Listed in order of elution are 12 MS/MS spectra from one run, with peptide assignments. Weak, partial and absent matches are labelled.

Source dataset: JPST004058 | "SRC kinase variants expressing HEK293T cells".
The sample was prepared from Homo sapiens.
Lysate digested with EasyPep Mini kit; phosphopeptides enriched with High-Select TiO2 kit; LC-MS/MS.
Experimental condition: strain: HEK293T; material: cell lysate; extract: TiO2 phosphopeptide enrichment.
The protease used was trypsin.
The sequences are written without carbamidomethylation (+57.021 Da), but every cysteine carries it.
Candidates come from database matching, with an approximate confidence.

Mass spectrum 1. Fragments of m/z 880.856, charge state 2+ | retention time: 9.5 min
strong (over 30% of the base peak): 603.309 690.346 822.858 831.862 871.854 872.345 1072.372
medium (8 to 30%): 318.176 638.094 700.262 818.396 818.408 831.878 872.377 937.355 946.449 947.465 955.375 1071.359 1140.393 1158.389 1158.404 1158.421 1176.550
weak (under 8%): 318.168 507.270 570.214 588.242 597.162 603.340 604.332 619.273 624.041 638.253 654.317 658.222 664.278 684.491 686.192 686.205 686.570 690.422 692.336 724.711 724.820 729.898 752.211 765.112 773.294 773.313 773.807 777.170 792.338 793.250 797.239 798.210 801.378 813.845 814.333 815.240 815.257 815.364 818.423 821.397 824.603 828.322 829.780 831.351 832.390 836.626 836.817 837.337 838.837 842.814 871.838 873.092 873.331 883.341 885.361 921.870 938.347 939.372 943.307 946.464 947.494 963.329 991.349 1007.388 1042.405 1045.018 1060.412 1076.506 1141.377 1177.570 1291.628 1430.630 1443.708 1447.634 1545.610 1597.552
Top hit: SQSS(+79.97)DTEQQSPTSGGGK [55%] or SQS(+79.97)SDTEQQSPTSGGGK [35%] or S(+79.97)QSSDTEQQSPTSGGGK [5%]
Assignments for the first candidate: 318.176 -> y4 | 603.309 -> y7 | 686.205 -> b6 | 690.346 -> y8 | 773.313 -> y15(2+) | 797.239 -> b7-H2O | 798.210 -> b7-NH3 | 801.378 -> y9-NH3 | 815.240 -> b7 | 818.396 -> y9 | 828.322 -> y16-H2O(2+) | 831.862 -> p-H3PO4(2+) | 837.337 -> y16(2+) | 871.854 -> p-H2O(2+) | 872.345 -> p-NH3(2+) | 943.307 -> b8 | 946.464 -> y10 | 1060.412 -> b10-H3PO4 | 1071.359 -> b9 | 1140.393 -> b10-H2O | 1141.377 -> b10-NH3 | 1158.389 -> b10 | 1176.550 -> y12 | 1447.634 -> y15-H3PO4 | 1545.610 -> y15 | 1597.552 -> b16-NH3

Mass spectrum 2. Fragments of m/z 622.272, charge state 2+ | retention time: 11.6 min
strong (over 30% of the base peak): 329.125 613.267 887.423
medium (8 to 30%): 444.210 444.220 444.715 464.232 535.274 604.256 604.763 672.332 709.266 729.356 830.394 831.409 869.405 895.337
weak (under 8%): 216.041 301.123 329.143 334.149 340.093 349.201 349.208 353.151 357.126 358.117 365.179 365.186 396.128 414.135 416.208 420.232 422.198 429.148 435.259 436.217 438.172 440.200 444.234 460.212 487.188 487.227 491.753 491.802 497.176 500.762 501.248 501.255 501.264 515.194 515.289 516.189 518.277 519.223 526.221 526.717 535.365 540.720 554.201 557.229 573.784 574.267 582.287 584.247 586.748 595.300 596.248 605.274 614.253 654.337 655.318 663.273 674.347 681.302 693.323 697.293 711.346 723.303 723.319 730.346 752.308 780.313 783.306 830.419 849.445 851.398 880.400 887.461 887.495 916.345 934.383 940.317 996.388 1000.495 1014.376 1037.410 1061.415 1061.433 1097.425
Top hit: Y(+79.97)IGTGHADTTK [99%]
Theoretical neutral mass: 1242.5282 Da; Matched intensity: 60%; Backbone bonds with an ion: 10 of 10
Assignments: 216.041 -> a1 | 329.125 -> a2 | 349.208 -> y3 | 357.126 -> b2 | 365.179 -> y7(2+) | 396.128 -> b3-H2O | 414.135 -> b3 | 444.210 -> y9(2+) | 444.715 -> y9(2+) isotope | 464.232 -> y4 | 491.753 -> y10-H2O(2+) | 497.176 -> b4-H2O | 500.762 -> y10(2+) | 515.194 -> b4 | 535.274 -> y5 | 554.201 -> b5-H2O | 613.267 -> p-H2O(2+) | 655.318 -> y6-NH3 | 672.332 -> y6 | 709.266 -> b6 | 711.346 -> y7-H2O | 729.356 -> y7 | 752.308 -> a7 | 780.313 -> b7 | 830.394 -> y8 | 869.405 -> y9-H2O | 887.423 -> y9 | 895.337 -> b8 | 996.388 -> b9 | 1000.495 -> y10 | 1097.425 -> b10

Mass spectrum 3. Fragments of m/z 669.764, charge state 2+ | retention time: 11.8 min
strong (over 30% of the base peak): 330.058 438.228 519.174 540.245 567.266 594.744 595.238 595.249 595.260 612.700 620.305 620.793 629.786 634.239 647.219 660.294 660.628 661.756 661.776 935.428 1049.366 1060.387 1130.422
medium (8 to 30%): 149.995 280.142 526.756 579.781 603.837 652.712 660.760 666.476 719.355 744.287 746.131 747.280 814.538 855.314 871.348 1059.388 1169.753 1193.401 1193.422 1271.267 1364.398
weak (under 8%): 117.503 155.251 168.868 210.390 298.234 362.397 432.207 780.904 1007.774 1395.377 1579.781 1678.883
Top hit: AHAGEEPY(+79.97)PCK [98%]
Theoretical neutral mass: 1337.5112 Da; Matched intensity: 25%; Backbone bonds with an ion: 5 of 10
Assignments: 280.142 -> b3 | 595.249 -> b6 | 634.239 -> y10(2+) | 647.219 -> y4 | 660.760 -> p-H2O(2+) | 744.287 -> y5 | 855.314 -> y6-H2O | 1059.388 -> y8 | 1130.422 -> y9

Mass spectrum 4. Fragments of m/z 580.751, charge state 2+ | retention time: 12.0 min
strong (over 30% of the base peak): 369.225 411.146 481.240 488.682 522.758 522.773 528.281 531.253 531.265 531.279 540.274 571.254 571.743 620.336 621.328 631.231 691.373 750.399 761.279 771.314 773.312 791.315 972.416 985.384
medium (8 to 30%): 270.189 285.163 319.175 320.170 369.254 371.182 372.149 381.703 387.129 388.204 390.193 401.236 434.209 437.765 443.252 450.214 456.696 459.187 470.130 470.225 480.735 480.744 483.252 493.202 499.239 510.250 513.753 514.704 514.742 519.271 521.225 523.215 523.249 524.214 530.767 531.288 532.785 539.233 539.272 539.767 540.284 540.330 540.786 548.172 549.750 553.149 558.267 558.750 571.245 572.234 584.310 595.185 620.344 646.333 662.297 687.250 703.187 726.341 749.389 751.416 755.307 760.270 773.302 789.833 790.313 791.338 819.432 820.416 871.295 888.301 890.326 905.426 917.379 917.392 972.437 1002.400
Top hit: TSS(+79.97)NASTISGR [80%] or TS(+79.97)SNASTISGR [10%]
Assignments for the first candidate: 319.175 -> y3 | 372.149 -> b4-H3PO4 | 470.130 -> b4 | 481.240 -> y10-H3PO4(2+) | 521.225 -> y10-H2O(2+) | 571.743 -> p-H2O(2+) | 572.234 -> p-NH3(2+) | 620.336 -> y6 | 691.373 -> y7 | 972.416 -> y9

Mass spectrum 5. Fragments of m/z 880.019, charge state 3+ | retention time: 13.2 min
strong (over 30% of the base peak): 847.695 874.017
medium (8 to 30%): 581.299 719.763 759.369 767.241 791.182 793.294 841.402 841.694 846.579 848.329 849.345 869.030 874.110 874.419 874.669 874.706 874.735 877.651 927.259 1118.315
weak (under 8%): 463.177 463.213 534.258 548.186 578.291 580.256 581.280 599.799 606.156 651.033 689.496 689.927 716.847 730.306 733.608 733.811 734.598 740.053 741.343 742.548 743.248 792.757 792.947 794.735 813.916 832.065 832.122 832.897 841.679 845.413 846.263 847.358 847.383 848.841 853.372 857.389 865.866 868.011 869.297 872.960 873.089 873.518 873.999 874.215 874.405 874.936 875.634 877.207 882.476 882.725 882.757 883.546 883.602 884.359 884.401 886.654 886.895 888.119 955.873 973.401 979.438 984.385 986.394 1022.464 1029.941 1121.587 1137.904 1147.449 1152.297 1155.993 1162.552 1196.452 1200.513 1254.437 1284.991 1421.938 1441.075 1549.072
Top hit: ETS(+79.97)VSKEDTDHEEKAS(+79.97)NEDVTK [20%] or ET(+79.97)SVSKEDTDHEEKAS(+79.97)NEDVTK [10%] or ETS(+79.97)VSKEDTDHEEKASNEDVT(+79.97)K [10%] or ETSVS(+79.97)KEDTDHEEKAS(+79.97)NEDVTK [5%] or none of these [55%]
Assignments for the first candidate: 719.763 -> b12(2+) | 733.811 -> y12(2+) | 845.413 -> y8-H3PO4 | 847.358 -> p-H3PO4(3+) | 848.329 -> b14(2+) | 874.017 -> p-H2O(3+) | 1022.464 -> y18-H3PO4(2+) | 1137.904 -> b19-NH3(2+) | 1200.513 -> y10

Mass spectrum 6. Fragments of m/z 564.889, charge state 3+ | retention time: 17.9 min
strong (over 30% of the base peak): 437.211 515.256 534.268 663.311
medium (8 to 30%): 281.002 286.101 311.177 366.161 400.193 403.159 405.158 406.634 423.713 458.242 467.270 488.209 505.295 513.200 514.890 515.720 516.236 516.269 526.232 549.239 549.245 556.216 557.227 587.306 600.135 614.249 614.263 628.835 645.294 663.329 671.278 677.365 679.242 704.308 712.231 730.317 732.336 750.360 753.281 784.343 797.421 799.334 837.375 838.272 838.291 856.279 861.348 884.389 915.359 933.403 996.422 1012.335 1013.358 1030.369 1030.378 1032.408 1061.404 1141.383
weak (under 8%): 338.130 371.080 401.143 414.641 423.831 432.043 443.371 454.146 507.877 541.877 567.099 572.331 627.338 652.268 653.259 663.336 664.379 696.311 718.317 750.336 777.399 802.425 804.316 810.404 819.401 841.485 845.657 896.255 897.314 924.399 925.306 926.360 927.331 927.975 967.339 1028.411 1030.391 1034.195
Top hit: ERSDS(+79.97)GGSSSEPFDR [80%] or ERS(+79.97)DSGGSSSEPFDR [15%]
Assignments for the first candidate: 437.211 -> y3 | 488.209 -> b4 | 534.268 -> y4 | 557.227 -> b5-H3PO4 | 614.249 -> b6-H3PO4 | 645.294 -> y5-H2O | 653.259 -> b13-H3PO4(2+) | 663.311 -> y5 | 671.278 -> b7-H3PO4 | 712.231 -> b6 | 732.336 -> y6-H2O | 750.336 -> y6 | 837.375 -> y7 | 838.272 -> b8-H2O | 856.279 -> b8 | 924.399 -> y8 | 925.306 -> b9-H2O | 1012.335 -> b10-H2O | 1061.404 -> b11-H3PO4 | 1141.383 -> b11-H2O

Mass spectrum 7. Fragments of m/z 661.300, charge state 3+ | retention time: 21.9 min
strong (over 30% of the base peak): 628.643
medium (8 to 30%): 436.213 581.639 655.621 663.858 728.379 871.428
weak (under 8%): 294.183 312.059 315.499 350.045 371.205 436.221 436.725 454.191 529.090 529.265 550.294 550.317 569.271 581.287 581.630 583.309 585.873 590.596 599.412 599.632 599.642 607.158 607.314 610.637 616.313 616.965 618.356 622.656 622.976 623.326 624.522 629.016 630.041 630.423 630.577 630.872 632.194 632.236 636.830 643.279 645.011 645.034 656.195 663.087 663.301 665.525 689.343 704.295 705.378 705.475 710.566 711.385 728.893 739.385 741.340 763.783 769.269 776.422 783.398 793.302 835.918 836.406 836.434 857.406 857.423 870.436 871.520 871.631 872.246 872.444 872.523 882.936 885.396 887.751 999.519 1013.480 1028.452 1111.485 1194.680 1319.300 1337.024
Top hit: SGS(+79.97)SQELDVKPSASPQER [80%] or S(+79.97)GSSQELDVKPSASPQER [10%] or SGSS(+79.97)QELDVKPSASPQER [5%]
Assignments for the first candidate: 312.059 -> b3 | 436.213 -> y8(2+) | 529.265 -> y4 | 607.314 -> y11(2+) | 616.313 -> y5 | 628.643 -> p-H3PO4(3+) | 655.621 -> p-NH3(3+) | 656.195 -> b6 | 663.858 -> y12(2+) | 728.379 -> y13(2+) | 769.269 -> b7 | 783.398 -> y14-H2O(2+) | 835.918 -> y15(2+) | 870.436 -> y16-H3PO4(2+) | 871.428 -> y8 | 885.396 -> b9-H3PO4 | 999.519 -> y9 | 1013.480 -> b10-H3PO4 | 1111.485 -> b10

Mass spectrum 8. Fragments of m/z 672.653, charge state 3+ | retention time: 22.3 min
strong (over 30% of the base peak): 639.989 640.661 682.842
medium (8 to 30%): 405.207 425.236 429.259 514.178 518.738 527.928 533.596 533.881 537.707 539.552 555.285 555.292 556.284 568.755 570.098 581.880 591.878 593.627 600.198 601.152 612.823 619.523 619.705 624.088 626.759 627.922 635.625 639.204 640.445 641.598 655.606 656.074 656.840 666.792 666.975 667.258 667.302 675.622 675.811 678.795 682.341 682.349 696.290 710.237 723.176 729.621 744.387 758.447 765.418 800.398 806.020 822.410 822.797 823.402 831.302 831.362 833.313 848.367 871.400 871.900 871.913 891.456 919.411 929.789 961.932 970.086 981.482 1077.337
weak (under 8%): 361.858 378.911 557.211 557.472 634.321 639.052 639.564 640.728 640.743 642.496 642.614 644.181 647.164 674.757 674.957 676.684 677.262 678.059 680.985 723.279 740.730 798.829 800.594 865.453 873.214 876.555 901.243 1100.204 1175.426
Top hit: SRIES(+79.97)PERTDVYVEQK [60%] or S(+79.97)RIESPERTDVYVEQK [30%]
Assignments for the first candidate: 555.285 -> b5-H3PO4 | 568.755 -> b9(2+) | 639.989 -> p-H3PO4(3+) | 666.792 -> b11-H2O(2+) | 666.975 -> p-NH3(3+) | 667.302 -> b11-NH3(2+) | 675.811 -> b11(2+) | 682.349 -> y11(2+) | 765.418 -> y6 | 822.410 -> b14-H3PO4(2+) | 871.400 -> b14(2+) | 871.900 -> b14(2+) isotope | 981.482 -> y8

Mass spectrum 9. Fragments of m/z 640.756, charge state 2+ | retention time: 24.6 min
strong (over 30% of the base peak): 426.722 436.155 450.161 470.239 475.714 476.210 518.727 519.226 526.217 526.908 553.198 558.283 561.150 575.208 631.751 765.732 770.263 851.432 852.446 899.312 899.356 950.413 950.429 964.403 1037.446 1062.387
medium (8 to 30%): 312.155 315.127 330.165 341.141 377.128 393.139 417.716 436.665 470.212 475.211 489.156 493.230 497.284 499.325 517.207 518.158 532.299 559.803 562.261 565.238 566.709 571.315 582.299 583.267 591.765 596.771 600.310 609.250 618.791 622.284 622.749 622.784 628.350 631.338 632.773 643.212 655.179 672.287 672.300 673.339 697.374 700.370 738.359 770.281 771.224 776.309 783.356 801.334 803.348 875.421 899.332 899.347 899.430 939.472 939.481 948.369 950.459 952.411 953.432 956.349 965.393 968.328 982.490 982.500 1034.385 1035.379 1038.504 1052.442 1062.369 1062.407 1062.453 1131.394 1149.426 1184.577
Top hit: KSDSS(+79.97)GQEYSL [30%] or KSDS(+79.97)SGQEYSL [30%] or KS(+79.97)DSSGQEYSL [25%]
Assignments for the first candidate: 315.127 -> int. GQE | 377.128 -> b7-NH3(2+) | 450.161 -> b8(2+) | 493.230 -> y4-H2O | 526.217 -> b10-H3PO4(2+) | 575.208 -> b10(2+) | 591.765 -> p-H3PO4(2+) | 622.284 -> y5-NH3 | 631.751 -> p-H2O(2+) | 672.300 -> b7-H3PO4 | 770.263 -> b7 | 801.334 -> b8-H3PO4 | 899.312 -> b8 | 964.403 -> b9-H3PO4 | 1034.385 -> a9 | 1035.379 -> a9 isotope | 1062.369 -> b9 | 1131.394 -> b10-H2O | 1149.426 -> b10

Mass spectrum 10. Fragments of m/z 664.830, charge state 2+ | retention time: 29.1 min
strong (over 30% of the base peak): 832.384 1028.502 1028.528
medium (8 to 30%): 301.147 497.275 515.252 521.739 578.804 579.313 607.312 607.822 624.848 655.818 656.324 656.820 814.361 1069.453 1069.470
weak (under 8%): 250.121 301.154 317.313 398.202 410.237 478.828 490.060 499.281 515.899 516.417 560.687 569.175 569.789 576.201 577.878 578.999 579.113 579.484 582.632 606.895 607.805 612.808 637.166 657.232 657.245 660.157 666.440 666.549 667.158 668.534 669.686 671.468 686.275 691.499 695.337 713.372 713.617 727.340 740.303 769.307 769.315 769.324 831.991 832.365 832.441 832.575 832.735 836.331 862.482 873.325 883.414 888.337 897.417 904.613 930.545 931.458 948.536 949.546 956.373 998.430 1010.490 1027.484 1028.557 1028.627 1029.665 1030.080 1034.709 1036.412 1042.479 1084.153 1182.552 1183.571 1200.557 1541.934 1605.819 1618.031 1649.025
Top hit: DGKPVSEY(+79.97)IIK [99%]
Theoretical neutral mass: 1327.6425 Da; Matched intensity: 46%; Backbone bonds with an ion: 8 of 10
Assignments: 301.154 -> b3 | 398.202 -> b4 | 497.275 -> b5 | 569.789 -> y9-H2O(2+) | 578.804 -> y9(2+) | 607.312 -> y10(2+) | 655.818 -> p-H2O(2+) | 656.324 -> p-NH3(2+) | 656.820 -> p-NH3(2+) isotope | 695.337 -> b7-H2O | 727.340 -> y5-H2O | 769.315 -> int. PVSEY(+79.97)I | 814.361 -> y6-H2O | 832.384 -> y6 | 931.458 -> y7 | 956.373 -> b8 | 1010.490 -> y8-H2O | 1028.502 -> y8 | 1069.453 -> b9 | 1182.552 -> b10

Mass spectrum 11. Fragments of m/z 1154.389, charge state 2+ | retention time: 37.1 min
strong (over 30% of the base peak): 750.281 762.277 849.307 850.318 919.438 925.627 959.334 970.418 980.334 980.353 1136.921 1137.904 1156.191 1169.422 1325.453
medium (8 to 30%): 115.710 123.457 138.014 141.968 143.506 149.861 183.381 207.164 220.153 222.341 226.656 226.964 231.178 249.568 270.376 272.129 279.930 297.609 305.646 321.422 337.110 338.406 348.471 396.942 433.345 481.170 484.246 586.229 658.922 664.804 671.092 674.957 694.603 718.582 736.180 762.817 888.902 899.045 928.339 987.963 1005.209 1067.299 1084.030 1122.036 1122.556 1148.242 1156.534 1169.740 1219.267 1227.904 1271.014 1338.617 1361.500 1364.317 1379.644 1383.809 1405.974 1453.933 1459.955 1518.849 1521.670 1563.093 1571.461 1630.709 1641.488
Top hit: SMGYDDLDY(+79.97)GMMSDY(+79.97)GTAR [25%] or S(+79.97)MGYDDLDYGMMSDY(+79.97)GTAR [15%] or SMGY(+79.97)DDLDYGMMSDY(+79.97)GTAR [15%] or none of these [45%]
Assignments for the first candidate: 762.277 -> y6 | 849.307 -> y7 | 980.353 -> y8

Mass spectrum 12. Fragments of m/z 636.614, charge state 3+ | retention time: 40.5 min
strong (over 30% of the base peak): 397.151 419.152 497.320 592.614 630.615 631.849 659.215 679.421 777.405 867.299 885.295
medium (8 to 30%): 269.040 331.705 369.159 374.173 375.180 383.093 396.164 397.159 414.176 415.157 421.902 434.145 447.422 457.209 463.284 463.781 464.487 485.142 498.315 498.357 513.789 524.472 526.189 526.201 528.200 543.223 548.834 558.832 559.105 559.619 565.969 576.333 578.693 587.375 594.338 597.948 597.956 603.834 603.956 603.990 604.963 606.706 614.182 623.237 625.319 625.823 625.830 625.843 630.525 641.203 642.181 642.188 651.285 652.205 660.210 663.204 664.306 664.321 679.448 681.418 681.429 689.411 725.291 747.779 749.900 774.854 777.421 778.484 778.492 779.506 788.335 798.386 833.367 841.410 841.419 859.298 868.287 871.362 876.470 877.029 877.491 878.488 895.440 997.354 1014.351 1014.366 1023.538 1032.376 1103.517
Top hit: QS(+79.97)SFEPEFVIS(+79.97)PRPK [55%] or QSS(+79.97)FEPEFVIS(+79.97)PRPK [45%]
Assignments for the first candidate: 374.173 -> int. FEP | 383.093 -> b3 | 463.284 -> y8-H3PO4(2+) | 463.781 -> y8-H3PO4(2+) isotope | 497.320 -> y4 | 576.333 -> y10-H3PO4(2+) | 603.956 -> p-H3PO4(3+) | 625.319 -> y10(2+) | 625.823 -> y10(2+) isotope | 630.615 -> p-H2O(3+) | 641.203 -> b5-H2O | 642.181 -> b5-NH3 | 659.215 -> b5 | 664.321 -> y5 | 679.421 -> y6-H3PO4 | 777.405 -> y6 | 778.492 -> y7-H3PO4 | 798.386 -> y13-NH3(2+) | 841.410 -> y14-H3PO4(2+) | 867.299 -> b7-H2O | 868.287 -> b7-NH3 | 876.470 -> y7 | 885.295 -> b7 | 1014.366 -> b8-H2O | 1023.538 -> y8 | 1032.376 -> b8